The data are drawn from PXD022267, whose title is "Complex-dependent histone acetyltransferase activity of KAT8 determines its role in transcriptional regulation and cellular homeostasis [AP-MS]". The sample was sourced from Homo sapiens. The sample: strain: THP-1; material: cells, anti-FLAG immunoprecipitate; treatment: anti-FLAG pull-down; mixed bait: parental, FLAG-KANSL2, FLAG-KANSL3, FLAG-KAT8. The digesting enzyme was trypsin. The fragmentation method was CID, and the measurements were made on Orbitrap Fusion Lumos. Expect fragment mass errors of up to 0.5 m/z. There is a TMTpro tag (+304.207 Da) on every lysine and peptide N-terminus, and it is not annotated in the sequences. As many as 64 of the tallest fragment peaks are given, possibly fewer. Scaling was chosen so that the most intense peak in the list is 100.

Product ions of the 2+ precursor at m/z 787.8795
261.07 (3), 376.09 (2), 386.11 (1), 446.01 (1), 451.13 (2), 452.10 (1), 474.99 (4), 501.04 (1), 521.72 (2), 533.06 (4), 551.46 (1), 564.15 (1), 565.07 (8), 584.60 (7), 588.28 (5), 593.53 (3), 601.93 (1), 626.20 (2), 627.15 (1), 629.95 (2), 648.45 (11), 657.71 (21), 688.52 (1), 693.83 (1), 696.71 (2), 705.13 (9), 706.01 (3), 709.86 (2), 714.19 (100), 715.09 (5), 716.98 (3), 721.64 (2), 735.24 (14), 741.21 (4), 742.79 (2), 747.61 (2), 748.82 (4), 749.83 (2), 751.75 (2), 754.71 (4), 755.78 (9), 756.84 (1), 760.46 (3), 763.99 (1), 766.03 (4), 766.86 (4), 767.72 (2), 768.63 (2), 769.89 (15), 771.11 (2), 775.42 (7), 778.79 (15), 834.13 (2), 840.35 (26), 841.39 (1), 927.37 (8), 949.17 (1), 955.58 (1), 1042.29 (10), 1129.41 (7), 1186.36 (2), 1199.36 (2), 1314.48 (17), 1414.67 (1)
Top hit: ASYDVSDSGQLE
Match confidence: firm, 99%
Lower-ranked matches: nothing close
Mods: only the fixed ones
Chemical formula: C60[13C]7H104N14[15N]2O27
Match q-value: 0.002
Protein: ATP-dependent 6-phosphofructokinase, platelet type (PFKP, Q01813)
Organism: Homo sapiens
Observed mass: 1573.744 Da
Cleavage: one end was not made by the enzyme
Residues whose order the peaks leave open: S2-Y3, L11-E12
Peak identities:
261.07 y2
533.06 y5
735.24 y7
834.13 y8
376.09 b1
626.20 b3
741.21 b4
840.35 b5
927.37 b6
1042.29 b7
1129.41 b8
1186.36 b9
1314.48 b10
778.79 precursor-H2O++
841.39 b5 iso1